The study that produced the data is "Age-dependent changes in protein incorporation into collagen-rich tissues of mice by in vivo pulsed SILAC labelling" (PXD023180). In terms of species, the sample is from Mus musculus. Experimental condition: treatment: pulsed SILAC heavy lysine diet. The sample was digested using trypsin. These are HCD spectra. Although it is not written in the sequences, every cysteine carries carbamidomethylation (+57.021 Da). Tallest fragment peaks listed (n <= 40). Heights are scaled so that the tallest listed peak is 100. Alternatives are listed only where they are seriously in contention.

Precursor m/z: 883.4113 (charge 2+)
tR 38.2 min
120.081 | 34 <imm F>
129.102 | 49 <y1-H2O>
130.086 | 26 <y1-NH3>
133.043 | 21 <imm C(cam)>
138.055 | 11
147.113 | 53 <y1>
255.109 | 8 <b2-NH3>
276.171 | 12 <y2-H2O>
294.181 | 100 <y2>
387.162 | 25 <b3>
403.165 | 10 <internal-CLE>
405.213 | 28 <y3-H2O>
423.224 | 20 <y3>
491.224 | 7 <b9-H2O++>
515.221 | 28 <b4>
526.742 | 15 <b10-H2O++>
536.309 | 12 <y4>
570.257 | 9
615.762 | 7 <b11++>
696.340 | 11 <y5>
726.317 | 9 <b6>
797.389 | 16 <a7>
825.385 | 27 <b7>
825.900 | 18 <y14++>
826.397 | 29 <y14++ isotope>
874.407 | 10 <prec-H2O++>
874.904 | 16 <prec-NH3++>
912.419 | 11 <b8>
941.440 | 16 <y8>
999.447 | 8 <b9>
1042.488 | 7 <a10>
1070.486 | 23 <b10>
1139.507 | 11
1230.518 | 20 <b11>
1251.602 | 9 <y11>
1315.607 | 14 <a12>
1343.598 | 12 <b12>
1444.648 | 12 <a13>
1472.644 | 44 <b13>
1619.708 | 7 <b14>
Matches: {"DRDQPNVSSACLEFK": 0.99}
Chemical formula: C73H116N22O27S | Mass error: -1.2 ppm | Intensity explained: 96% | Backbone bonds with an ion: 12 of 14 | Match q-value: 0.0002 | Observed mass: 1764.808 Da | Residues whose order the peaks leave open: R2-D3, P5-N6